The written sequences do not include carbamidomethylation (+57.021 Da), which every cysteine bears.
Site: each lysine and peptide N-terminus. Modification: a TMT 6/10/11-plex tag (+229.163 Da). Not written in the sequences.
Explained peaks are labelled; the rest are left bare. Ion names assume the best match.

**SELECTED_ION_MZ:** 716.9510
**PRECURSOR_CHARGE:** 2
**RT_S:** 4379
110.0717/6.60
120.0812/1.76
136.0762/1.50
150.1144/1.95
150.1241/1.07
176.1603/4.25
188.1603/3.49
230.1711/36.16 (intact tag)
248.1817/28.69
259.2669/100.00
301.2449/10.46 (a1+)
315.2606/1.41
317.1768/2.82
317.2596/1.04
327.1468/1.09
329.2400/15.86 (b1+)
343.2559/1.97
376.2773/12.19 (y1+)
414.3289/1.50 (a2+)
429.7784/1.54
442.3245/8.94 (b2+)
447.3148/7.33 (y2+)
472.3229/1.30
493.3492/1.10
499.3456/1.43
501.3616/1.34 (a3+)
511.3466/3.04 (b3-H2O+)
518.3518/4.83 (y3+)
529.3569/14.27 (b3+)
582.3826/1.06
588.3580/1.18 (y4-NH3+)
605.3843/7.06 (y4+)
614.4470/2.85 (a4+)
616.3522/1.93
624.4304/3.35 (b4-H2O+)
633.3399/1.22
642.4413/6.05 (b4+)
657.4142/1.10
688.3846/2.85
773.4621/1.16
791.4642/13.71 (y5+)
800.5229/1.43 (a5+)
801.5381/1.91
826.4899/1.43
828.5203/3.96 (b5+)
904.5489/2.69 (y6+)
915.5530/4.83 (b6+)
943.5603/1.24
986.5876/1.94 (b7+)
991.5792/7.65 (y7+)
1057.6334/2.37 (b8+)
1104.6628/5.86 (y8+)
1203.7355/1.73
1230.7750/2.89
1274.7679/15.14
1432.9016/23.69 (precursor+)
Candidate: VISIWSAAK
Match confidence: 0.99
Could also be: none in contention
Formula: C62[13C]8H115N13[15N]2O16 | Theoretical neutral mass: 1431.8855 Da | Mass error: +1.3 ppm | Share of listed intensity explained: 51% | Cleavages seen: 8 of 8 | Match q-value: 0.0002 | Species: Bacillus subtilis | Precursor neutral mass: 1431.887 Da | Residues whose order the peaks leave open: none

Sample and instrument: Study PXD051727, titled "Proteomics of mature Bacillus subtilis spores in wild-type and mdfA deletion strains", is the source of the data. Source species: Bacillus subtilis PY79. Peptides were produced with trypsin as the protease. MS used: Orbitrap Fusion.